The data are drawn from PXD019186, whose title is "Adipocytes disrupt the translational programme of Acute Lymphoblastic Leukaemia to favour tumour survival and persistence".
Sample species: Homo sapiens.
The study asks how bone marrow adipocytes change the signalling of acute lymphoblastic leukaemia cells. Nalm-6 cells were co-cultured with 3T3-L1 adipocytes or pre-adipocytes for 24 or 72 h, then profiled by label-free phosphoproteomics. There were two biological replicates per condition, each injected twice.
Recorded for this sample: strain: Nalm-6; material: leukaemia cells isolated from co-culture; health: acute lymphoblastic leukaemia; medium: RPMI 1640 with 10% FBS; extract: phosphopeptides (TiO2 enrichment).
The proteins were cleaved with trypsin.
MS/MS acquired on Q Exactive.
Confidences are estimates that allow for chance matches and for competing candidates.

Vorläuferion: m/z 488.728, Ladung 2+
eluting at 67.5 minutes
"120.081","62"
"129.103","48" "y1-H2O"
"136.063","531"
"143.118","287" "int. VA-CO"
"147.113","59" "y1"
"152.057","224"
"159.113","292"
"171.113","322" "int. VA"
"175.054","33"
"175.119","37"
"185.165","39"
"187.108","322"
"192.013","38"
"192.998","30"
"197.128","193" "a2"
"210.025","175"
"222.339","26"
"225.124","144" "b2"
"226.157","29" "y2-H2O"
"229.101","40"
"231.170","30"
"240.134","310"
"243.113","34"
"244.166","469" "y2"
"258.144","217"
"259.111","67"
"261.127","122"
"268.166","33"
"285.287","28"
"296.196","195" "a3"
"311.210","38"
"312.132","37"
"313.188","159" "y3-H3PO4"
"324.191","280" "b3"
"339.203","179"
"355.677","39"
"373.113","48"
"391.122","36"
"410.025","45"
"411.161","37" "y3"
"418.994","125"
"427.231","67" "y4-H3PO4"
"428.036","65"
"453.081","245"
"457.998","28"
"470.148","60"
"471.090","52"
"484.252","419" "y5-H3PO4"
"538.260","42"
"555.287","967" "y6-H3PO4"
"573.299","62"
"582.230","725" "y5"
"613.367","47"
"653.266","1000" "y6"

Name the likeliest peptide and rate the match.
[-17.0265]-QLVAGNS[+79.9663]PK
Certainty: secure, 99%
Next best: none close